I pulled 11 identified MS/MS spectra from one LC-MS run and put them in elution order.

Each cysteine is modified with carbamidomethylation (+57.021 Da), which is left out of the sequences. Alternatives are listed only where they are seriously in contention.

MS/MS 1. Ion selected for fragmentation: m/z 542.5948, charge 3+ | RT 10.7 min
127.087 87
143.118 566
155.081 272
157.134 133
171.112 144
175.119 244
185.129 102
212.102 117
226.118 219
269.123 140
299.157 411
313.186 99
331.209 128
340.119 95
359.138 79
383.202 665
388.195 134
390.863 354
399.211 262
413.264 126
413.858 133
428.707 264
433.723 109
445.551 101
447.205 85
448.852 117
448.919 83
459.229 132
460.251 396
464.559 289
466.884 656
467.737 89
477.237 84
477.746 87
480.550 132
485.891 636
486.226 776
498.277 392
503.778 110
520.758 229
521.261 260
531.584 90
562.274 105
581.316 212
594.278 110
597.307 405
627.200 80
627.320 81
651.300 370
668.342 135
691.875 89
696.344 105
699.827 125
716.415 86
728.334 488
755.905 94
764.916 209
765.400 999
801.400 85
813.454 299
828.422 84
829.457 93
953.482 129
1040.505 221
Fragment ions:
175.119: y1 +R
331.209: y3 +VG
460.251: y4 +E
597.307: y5 +H
299.157: y5²⁺
668.342: y6 +A
765.400: y7 +P
383.202: y7²⁺
433.723: y8²⁺ +T
953.482: y9 +S
477.237: y9²⁺
1040.505: y10 +S
520.758: y10²⁺
594.278: y11²⁺ +M(ox)
651.300: y12²⁺ +N
699.827: y13²⁺ +P
466.884: y13³⁺
728.334: y14²⁺ +G
485.891: y14³⁺
171.112: b2 +GL
562.274: y11-CH4SO²⁺
143.118: a2
521.261: parent-CH4SO³⁺
127.087: int. GP-CO
155.081: int. GP
212.102: int. PN
269.123: int. GPN
359.138: int. PNM(ox)
486.226: y14³⁺ iso1
Top hit: GLGPNM(ox)SSTPAHEVGR
Assignment confidence: firm
Next best: none found
Taxon: Homo sapiens; Residues whose order the peaks leave open: G1-L2, V14-G15

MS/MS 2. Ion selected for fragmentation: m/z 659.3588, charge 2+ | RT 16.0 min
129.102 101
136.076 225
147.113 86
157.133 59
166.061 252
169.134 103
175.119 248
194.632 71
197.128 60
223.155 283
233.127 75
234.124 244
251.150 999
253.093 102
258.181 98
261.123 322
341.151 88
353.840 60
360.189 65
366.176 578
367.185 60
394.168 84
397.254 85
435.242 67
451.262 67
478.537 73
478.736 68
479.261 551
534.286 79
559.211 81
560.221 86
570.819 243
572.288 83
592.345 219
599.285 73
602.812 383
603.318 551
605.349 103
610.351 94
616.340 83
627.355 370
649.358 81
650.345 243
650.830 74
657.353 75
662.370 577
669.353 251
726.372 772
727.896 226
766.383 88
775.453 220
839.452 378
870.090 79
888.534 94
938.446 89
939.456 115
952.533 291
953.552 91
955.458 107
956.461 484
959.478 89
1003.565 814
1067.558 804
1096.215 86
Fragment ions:
175.119: y1 +R
435.242: y3 +M(ox)L
572.288: y4 +H
669.353: y5 +P
726.372: y6 +G
839.452: y7 +L
952.533: y8 +L
1067.558: y9 +D
534.286: y9²⁺
602.812: y10²⁺ +H
251.150: b2 +LH
366.176: b3 +D
479.261: b4 +L
592.345: b5 +L
649.358: b6 +G
605.349: y5-CH4SO
662.370: y6-CH4SO
775.453: y7-CH4SO
888.534: y8-CH4SO
1003.565: y9-CH4SO
570.819: y10-CH4SO²⁺
223.155: a2
451.262: a4
627.355: parent-CH4SO²⁺
650.345: parent-H2O²⁺
253.093: int. HD
603.318: y10²⁺ iso1
Top hit: LHDLLGPHM(ox)LR
Assignment confidence: firm
Next best: none found
Residues whose order the peaks leave open: M9-L10

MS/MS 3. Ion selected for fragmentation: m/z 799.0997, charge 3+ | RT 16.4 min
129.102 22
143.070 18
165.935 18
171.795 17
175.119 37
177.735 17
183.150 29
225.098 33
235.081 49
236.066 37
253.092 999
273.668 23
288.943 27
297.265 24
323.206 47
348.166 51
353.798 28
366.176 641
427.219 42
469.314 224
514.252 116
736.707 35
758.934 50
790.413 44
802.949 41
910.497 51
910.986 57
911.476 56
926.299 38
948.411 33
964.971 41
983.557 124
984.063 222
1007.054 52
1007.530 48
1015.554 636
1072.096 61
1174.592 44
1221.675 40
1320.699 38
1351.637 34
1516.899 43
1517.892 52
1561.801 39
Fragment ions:
469.314: y4
1221.675: y10
758.934: y13²⁺ +PVV
1015.554: y18²⁺
1072.096: y19²⁺ +I
253.092: b2 +DH
366.176: b3 +I
129.102: y1-H2O
983.557: y18-CH4SO²⁺
235.081: b2-H2O
348.166: b3-H2O
225.098: a2
323.206: int. PPK
427.219: int. PITD
514.252: int. PITDS
984.063: y18-CH4SO²⁺ iso1
Top hit: DHIPITDSPVVVQQHM(ox)LPPKK
Assignment confidence: good
Next best: none found
Taxon: Homo sapiens; Residues whose order the peaks leave open: D1-H2, P4-S8, P9-V11, V12-L17, P18-K21

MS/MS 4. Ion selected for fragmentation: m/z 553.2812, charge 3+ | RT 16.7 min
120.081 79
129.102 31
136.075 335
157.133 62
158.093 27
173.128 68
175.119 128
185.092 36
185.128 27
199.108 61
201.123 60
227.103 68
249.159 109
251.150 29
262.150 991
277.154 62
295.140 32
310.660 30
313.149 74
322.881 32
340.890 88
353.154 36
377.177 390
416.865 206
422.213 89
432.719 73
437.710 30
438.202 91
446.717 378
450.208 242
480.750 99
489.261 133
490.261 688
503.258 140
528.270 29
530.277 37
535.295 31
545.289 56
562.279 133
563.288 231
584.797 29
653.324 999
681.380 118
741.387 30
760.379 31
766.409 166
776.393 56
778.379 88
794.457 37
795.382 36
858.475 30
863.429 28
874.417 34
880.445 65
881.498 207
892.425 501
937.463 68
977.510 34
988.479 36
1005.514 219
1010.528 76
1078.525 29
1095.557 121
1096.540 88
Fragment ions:
175.119: y1 +R
262.150: y2 +S
377.177: y3 +D
490.261: y4 +I
653.324: y5 +Y
766.409: y6 +L
880.445: y7 +N
937.463: y8 +G
185.092: b2 +PS
313.149: b3 +Q
450.208: b4 +H
563.288: b5 +I
310.660: b6²⁺ +G
778.379: b8 +TG
892.425: b9 +N
446.717: b9²⁺
1005.514: b10 +L
503.258: b10²⁺
584.797: b11²⁺ +Y
158.093: y1-NH3
863.429: y7-NH3
1078.525: y10-NH3
295.140: b3-H2O
545.289: b5-H2O
760.379: b8-H2O
874.417: b9-H2O
437.710: b9-H2O²⁺
438.202: b9-NH3²⁺
988.479: b10-NH3
422.213: a4
535.295: a5
977.510: a10
249.159: int. LY-CO
251.150: int. HI
277.154: int. LY
353.154: int. SQH
136.075: Y immonium
Top hit: PSQHIGTGNLYIDSR
Assignment confidence: firm
Next best: none found
Taxon: Homo sapiens; Residues whose order the peaks leave open: P1-S2

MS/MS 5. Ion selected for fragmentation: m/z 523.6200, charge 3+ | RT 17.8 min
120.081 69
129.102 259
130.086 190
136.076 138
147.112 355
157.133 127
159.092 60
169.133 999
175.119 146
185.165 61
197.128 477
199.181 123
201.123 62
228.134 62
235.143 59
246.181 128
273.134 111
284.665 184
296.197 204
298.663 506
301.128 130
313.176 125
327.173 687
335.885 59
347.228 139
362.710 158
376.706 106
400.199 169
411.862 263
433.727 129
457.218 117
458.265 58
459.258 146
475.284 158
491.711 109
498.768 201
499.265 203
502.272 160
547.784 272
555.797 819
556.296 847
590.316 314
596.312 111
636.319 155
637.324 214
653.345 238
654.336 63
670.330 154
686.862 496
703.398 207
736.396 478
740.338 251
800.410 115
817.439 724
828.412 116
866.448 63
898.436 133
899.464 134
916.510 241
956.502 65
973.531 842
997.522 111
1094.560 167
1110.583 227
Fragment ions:
147.112: y1 +K
246.181: y2 +V
347.228: y3 +T
475.284: y4 +Q
590.316: y5 +D
703.398: y6 +L
817.439: y7 +N
916.510: y8 +V
973.531: y9 +G
1110.583: y10 +H
555.797: y10²⁺
637.324: y11²⁺ +Y
686.862: y12²⁺ +V
736.396: y13²⁺ +V
197.128: b2 +PV
296.197: b3 +V
459.258: b4 +Y
596.312: b5 +H
298.663: b5²⁺
653.345: b6 +G
327.173: b6²⁺
376.706: b7²⁺ +V
866.448: b8 +N
433.727: b8²⁺
1094.560: b10 +LD
547.784: b10²⁺
129.102: y1-H2O
130.086: y1-NH3
458.265: y4-NH3
800.410: y7-NH3
956.502: y9-NH3
169.133: a2
201.123: int. TV
228.134: int. NL
273.134: int. YH-CO
301.128: int. YH
400.199: int. VYH
457.218: int. VYHG
499.265: int. VVYH
136.076: Y immonium
556.296: y10²⁺ iso1
Top hit: PVVYHGVNLDQTVK
Assignment confidence: firm
Next best: none found
Taxon: Homo sapiens; Residues whose order the peaks leave open: none

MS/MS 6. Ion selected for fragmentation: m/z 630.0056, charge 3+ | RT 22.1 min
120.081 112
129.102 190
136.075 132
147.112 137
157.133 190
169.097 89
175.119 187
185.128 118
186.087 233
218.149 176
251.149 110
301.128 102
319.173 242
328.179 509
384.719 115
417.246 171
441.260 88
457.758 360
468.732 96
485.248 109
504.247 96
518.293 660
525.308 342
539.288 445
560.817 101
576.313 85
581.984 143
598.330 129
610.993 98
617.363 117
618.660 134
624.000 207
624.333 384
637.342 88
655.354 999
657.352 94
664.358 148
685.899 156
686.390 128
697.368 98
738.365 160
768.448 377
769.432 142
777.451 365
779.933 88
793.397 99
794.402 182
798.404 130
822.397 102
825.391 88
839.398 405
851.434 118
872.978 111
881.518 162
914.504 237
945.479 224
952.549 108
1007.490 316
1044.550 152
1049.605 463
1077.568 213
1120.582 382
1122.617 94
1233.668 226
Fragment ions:
175.119: y1 +R
417.246: y3 +LE
518.293: y4 +T
655.354: y5 +H
328.179: y5²⁺
768.448: y6 +L
384.719: y6²⁺
881.518: y7 +L
441.260: y7²⁺
952.549: y8 +A
1049.605: y9 +P
525.308: y9²⁺
560.817: y10²⁺ +A
617.363: y11²⁺ +L
685.899: y12²⁺ +H
779.933: y14²⁺ +TS
581.984: y16³⁺ +GQ
610.993: y17³⁺ +S
839.398: b9
468.732: b10²⁺ +P
1007.490: b11 +A
504.247: b11²⁺
1120.582: b12 +L
1233.668: b13 +L
637.342: y5-H2O
319.173: y5-H2O²⁺
624.000: parent-H2O³⁺
624.333: parent-NH3³⁺
157.133: int. LA-CO
169.097: int. AP
185.128: int. LA
186.087: int. GQ
251.149: int. HL
Top hit: GSGQTSHLAPALLHTLER
Assignment confidence: firm
Next best: none found
Taxon: Homo sapiens; Residues whose order the peaks leave open: G3-Q4, T5-S6, L16-E17

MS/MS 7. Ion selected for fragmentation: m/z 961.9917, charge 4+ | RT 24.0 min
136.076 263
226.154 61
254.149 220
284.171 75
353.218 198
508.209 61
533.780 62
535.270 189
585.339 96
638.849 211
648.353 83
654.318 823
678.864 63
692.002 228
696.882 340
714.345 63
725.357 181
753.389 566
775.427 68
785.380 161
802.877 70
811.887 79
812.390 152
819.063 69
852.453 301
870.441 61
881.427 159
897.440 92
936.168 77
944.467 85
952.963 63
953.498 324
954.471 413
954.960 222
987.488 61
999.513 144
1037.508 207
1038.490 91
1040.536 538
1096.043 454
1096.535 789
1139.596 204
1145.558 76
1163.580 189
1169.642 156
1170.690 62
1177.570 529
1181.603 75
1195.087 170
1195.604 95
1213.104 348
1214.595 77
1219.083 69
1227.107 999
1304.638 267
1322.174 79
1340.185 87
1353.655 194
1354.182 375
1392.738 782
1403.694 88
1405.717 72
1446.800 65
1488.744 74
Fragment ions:
284.171: y2 +HK
654.318: y6
753.389: y7 +V
852.453: y8 +V
953.498: y9 +T
1040.536: y10 +S
1139.596: y11 +V
648.353: y13²⁺ +GV
1392.738: y14 +P
696.882: y14²⁺
775.427: b6
533.780: b8²⁺ +YQ
638.849: b10²⁺ +PL
897.440: b15²⁺
954.471: b16²⁺ +N
1096.043: b19²⁺ +PSV
1177.570: b20²⁺ +Y
785.380: b20³⁺
1227.107: b21²⁺ +V
1353.655: b24²⁺ +PGV
678.864: b11-NH3²⁺
1037.508: b18-H2O²⁺
1488.744: b27-NH3²⁺
254.149: int. VPG
353.218: int. VPGV
136.076: Y immonium
1096.535: b19²⁺ iso1
Top hit: IRRPHDYQPLPGM(ox)SENPSVYVPGVVSTVVPDSAHK
Assignment confidence: good
Next best: none found
Taxon: Homo sapiens; Residues whose order the peaks leave open: I1-D6, Y7-Q8, P9-L10, P11-E15, P17-V19, G23-V24, P30-A33, H34-K35

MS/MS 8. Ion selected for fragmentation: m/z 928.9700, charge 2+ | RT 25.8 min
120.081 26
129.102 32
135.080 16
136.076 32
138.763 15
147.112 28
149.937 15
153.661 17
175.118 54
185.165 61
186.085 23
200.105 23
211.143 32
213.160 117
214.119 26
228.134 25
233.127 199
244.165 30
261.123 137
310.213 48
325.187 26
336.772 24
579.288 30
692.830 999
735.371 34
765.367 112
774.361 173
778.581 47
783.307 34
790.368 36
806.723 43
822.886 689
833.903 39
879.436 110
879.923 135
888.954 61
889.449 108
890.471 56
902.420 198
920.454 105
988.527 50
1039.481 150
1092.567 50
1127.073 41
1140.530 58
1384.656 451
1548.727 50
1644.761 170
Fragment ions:
175.118: y1 +R
579.288: y4 +QFE
765.367: y5 +W
902.420: y6 +H
1039.481: y7 +H
1140.530: y8 +T
1384.656: y10 +PF
692.830: y10²⁺
774.361: y11²⁺ +Y
1644.761: y12 +P
822.886: y12²⁺
879.436: y13²⁺ +L
213.160: b2 +VL
310.213: b3 +P
1092.567: b9
185.165: a2
920.454: parent-NH3²⁺
211.143: int. LP
233.127: int. PY-CO
261.123: int. PY
120.081: F immonium
136.076: Y immonium
Top hit: VLPYPFTHHWQFER
Assignment confidence: firm
Next best: none found
Taxon: Homo sapiens; Residues whose order the peaks leave open: P5-F6, Q11-E13

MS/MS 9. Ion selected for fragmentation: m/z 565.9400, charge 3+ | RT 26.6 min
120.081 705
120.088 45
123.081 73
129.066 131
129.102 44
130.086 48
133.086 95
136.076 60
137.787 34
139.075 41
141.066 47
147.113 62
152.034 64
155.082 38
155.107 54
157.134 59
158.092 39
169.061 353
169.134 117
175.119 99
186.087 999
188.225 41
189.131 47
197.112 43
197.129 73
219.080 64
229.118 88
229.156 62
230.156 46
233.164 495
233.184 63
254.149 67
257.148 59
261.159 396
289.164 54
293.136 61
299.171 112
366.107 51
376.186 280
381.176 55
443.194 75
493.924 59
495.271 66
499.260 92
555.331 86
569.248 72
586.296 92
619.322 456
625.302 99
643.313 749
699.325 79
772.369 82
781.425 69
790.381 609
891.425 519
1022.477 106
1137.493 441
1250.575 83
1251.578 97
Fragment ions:
147.113: y1 +K
499.260: y5
586.296: y6 +S
643.313: y7 +G
790.381: y8 +F
891.425: y9 +T
1022.477: y10 +M
1137.493: y11 +D
569.248: y11²⁺
1250.575: y12 +L
699.325: y13²⁺ +F
186.087: b2 +GQ
299.171: b3 +I
129.102: y1-H2O
130.086: y1-NH3
625.302: y7-H2O
772.369: y8-H2O
169.061: b2-NH3
158.092: a2
229.118: int. LD
233.164: int. IF-CO
261.159: int. IF
376.186: int. FLD
120.081: F immonium
1251.578: y12 iso1
Top hit: GQIFLDMTFGSGGHTK
Assignment confidence: good
Next best: none found
Residues whose order the peaks leave open: G1-Q2, G12-T15

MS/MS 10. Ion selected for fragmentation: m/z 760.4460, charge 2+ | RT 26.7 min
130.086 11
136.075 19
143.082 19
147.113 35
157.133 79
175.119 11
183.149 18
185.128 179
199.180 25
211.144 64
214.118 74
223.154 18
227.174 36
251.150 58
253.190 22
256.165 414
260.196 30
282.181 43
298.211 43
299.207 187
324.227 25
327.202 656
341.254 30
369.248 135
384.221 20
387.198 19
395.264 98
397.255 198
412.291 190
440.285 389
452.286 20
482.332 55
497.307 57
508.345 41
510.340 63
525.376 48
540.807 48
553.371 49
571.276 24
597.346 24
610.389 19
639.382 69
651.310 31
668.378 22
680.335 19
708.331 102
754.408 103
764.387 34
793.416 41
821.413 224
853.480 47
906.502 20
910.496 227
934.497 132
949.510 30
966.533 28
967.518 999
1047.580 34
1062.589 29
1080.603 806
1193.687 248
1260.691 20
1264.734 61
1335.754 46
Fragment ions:
147.113: y1 +K
260.196: y2 +I
397.255: y3 +H
510.340: y4 +I
639.382: y5 +Q(deam)
754.408: y6 +D
853.480: y7 +V
910.496: y8 +G
967.518: y9 +G
1080.603: y10 +L
540.807: y10²⁺
1193.687: y11 +I
597.346: y11²⁺
1264.734: y12 +A
1335.754: y13 +A
668.378: y13²⁺
185.128: b2 +LA
256.165: b3 +A
327.202: b4 +A
440.285: b5 +I
553.371: b6 +L
610.389: b7 +G
1260.691: b13
130.086: y1-NH3
949.510: y9-H2O
1062.589: y10-H2O
157.133: a2
299.207: a4
412.291: a5
525.376: a6
143.082: int. AA
199.180: int. IL-CO
214.118: int. AAA
223.154: int. IH-CO
227.174: int. IL
251.150: int. IH
298.211: int. AIL
369.248: int. AAIL
Top hit: LAAAILGGVDQ(deam)IHIK
Assignment confidence: firm
Next best: none found
Residues whose order the peaks leave open: L1-A2

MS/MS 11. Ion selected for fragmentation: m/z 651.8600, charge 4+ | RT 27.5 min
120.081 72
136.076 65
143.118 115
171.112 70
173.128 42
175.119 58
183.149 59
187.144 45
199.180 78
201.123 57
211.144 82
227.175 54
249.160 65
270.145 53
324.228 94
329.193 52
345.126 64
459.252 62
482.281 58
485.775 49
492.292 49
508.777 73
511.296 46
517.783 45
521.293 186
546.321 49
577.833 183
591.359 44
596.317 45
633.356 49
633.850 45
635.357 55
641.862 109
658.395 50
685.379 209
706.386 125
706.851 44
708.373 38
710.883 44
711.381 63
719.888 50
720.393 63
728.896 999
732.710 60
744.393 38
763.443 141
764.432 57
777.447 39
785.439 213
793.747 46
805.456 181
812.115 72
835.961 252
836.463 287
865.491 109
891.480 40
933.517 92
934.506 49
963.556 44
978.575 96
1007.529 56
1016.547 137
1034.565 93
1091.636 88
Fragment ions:
175.119: y1 +R
485.775: y9²⁺
521.293: y10²⁺ +A
577.833: y11²⁺ +L
641.862: y12²⁺ +Q
685.379: y13²⁺ +S
728.896: y14²⁺ +S
785.439: y15²⁺ +L
835.961: y16²⁺ +T
633.356: y18³⁺ +VQ
633.850: y24⁴⁺
171.112: b2 +AV
492.292: b5 +LAH
591.359: b6 +V
706.386: b7 +D
805.456: b8 +V
933.517: b9 +Q
1034.565: b10 +T
517.783: b10²⁺
719.888: y14-H2O²⁺
891.480: y17-NH3²⁺
1016.547: b10-H2O
508.777: b10-H2O²⁺
143.118: a2
173.128: int. LS-CO
201.123: int. LS
720.393: y14-H2O²⁺ iso1
836.463: y16²⁺ iso1
Top hit: AVLAHVDVQTLSSQLAVTVGPGERR with an M+1 precursor
Assignment confidence: good
Next best: none found
Taxon: Homo sapiens; Residues whose order the peaks leave open: L3-H5, V17-R24

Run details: Organism: Homo sapiens. Experimental condition: run type: fraction series; strain: HEK293; material: cells; fraction: 16. Enzyme: trypsin. Peptides were fragmented with HCD.